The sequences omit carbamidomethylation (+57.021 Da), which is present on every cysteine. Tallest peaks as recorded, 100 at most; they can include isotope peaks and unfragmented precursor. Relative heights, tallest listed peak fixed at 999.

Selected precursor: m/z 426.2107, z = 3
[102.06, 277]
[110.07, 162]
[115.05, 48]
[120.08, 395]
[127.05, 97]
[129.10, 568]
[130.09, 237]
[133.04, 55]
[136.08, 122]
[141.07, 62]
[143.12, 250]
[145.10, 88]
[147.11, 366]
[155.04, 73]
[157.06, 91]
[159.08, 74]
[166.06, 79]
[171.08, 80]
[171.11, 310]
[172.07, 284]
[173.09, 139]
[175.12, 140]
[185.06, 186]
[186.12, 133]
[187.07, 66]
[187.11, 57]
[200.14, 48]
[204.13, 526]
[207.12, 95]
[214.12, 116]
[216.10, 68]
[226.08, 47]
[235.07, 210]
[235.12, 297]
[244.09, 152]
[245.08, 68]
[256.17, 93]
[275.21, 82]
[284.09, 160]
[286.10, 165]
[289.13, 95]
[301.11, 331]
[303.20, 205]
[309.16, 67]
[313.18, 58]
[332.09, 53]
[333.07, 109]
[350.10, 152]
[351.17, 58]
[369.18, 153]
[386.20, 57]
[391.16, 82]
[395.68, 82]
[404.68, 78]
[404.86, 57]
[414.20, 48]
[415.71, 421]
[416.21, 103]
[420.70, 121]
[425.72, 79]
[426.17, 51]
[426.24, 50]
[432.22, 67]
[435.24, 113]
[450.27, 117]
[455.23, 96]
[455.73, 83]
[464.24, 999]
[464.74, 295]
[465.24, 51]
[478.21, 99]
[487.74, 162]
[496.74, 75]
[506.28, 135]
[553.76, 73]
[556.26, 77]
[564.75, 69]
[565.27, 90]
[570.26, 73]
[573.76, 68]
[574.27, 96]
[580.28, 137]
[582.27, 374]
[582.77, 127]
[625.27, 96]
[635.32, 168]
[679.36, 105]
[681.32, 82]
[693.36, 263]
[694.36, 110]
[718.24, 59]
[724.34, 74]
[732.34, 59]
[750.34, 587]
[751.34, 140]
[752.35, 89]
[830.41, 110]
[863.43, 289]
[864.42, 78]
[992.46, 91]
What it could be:
1. IGNEIDEACKK (99%)
PTMs: only the fixed ones | Chemical formula: C52H89N15O20S | Theoretical neutral mass: 1275.6129 Da | Intensity explained: 35% | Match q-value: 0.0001 | Protein: Fe2OG dioxygenase domain-containing protein (AXG93_2407s1000, A0A176W4H6) | Protein's organism: Marchantia polymorpha | Measured neutral mass: 1275.610 Da | Residues the ladder does not order: none
Peak assignments:
102.06  imm(E)
129.10  y1-H2O
130.09  y1-NH3
133.04  imm(C(cam))
143.12  a2
147.11  y1
171.11  b2
275.21  y2
301.11  internal GNE
309.16  y5-H2O²⁺
386.20  a4
414.20  b4
432.22  y7²⁺
435.24  y3
487.74  y8-H2O²⁺
496.74  y8²⁺
506.28  y4
553.76  y9²⁺
573.76  y10-NH3²⁺
582.27  y10²⁺
582.77  y10²⁺+i
635.32  y5
732.34  y6-H2O
750.34  y6
751.34  y6+i
752.35  y6+2i
863.43  y7
992.46  y8
Further peaks fit a co-eluting peptide: M(+15.99)SDPHNEFVGK (3+, m/z 426.19): y2 204.13, b2 235.07, y3 303.20, b3 350.10, y4 450.27, y6 693.36, y7 830.41

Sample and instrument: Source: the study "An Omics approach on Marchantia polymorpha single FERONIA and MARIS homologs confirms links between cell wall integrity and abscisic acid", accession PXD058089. The sample was sourced from Marchantia polymorpha. Sample conditions: run type: fraction series; material: thallus with rhizoids; pooled conditions: Tak-1, Tak-2, Mpfer-1, Mpmri-1; extract: strong cation exchange fractionation; fraction: SCX fraction 6. The proteins had been digested by trypsin. Measured on Q Exactive Plus (HCD).